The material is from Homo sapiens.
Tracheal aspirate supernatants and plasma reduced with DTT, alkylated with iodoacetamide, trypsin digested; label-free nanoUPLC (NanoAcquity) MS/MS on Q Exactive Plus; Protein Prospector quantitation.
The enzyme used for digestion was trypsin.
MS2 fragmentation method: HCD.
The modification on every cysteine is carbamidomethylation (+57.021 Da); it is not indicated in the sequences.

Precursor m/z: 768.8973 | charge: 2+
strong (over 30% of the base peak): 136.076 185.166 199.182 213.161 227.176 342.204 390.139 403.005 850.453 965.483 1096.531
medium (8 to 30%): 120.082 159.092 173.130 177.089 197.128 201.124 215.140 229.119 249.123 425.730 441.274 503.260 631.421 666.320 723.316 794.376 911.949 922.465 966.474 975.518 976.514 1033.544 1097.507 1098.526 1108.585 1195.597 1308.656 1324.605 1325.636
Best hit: LVEVMDPSFVCLK
Chance of being right: 90%
Formula: C69H113N15O20S2 | Monoisotopic mass: 1535.7728 Da | Matched intensity: 42% | Backbone bonds with an ion: 5 of 12 | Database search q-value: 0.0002 | Protein: Prosaposin (PSAP, P07602) | Residues: 466-478 | Protein's organism: Homo sapiens | Specificity: one end was not made by the enzyme | Residues whose order the peaks leave open: L1-V2, P7-K13
Peaks accounted for:
m/z 120.08: imm F
m/z 185.17: a2
m/z 201.12: int(VE-CO)
m/z 213.16: b2
m/z 229.12: int(VE)
m/z 342.20: b3
m/z 425.73: y7^2
m/z 441.27: b4
m/z 850.45: y7
m/z 965.48: y8
m/z 1096.53: y9
m/z 1195.60: y10